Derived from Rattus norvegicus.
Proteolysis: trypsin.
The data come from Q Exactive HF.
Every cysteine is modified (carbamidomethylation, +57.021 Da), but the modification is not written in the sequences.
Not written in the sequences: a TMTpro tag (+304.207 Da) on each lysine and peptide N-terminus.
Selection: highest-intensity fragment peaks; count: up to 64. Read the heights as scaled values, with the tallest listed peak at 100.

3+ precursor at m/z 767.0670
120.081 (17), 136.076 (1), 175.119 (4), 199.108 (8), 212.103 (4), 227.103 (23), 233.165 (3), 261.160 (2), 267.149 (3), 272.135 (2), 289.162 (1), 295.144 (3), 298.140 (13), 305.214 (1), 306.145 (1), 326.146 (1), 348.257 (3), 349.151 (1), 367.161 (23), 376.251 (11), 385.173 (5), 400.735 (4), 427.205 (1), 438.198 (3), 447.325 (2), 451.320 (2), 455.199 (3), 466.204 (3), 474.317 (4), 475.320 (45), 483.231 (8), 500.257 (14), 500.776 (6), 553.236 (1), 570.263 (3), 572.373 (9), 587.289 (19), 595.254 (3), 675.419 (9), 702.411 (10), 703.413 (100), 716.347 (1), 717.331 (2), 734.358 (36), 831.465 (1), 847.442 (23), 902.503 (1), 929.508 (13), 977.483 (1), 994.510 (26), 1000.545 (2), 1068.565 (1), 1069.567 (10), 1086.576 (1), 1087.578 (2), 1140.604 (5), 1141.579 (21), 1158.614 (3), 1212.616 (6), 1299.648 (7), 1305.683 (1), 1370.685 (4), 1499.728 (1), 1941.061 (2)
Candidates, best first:
1. AVPMPEASAFFIFSPNNR - 0.99
Modified residues: only the fixed ones
Molecular formula: C100[13C]7H160N24[15N]2O28S
Monoisotopic mass: 2298.1792 Da
Share of listed intensity explained: 88%
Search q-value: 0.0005
Protein: Voltage-dependent L-type calcium channel subunit alpha-1C (Cacna1c, P22002)
Residues: 901-918
Taxon: Rattus norvegicus
Observed mass: 2298.179 Da
Order not shown by the fragments: P15-N16
Labelled peaks: 120.08 (imm. F); 175.12 (y1); 199.11 (internal PE-CO); 212.10 (internal PN); 227.10 (internal PE); 233.17 (internal FI-CO); 261.16 (internal FI); 267.15 (internal FF-CO); 272.14 (y2-NH3); 289.16 (y2); 295.14 (internal FF); 298.14 (internal PEA); 305.21 (intact tag); 306.15 (internal SAF); 326.15 (internal PNN); 348.26 (a1); 376.25 (b1); 385.17 (internal PEAS); 447.33 (a2); 455.20 (internal PMPE); 475.32 (b2); 483.23 (y4-NH3); 500.26 (y4); 570.26 (y5-NH3); 572.37 (b3); 587.29 (y5); 675.42 (a4); 703.41 (b4); 716.35 (y6-H2O); 717.33 (y6-NH3); 734.36 (y6); 847.44 (y7); 929.51 (b6); 977.48 (y8-NH3); 994.51 (y8); 1000.55 (b7); 1069.57 (b8-H2O); 1087.58 (b8); 1140.60 (b9-H2O); 1141.58 (y9); 1158.61 (b9); 1212.62 (y10); 1299.65 (y11); 1305.68 (b10); 1370.69 (y12); 1499.73 (y13)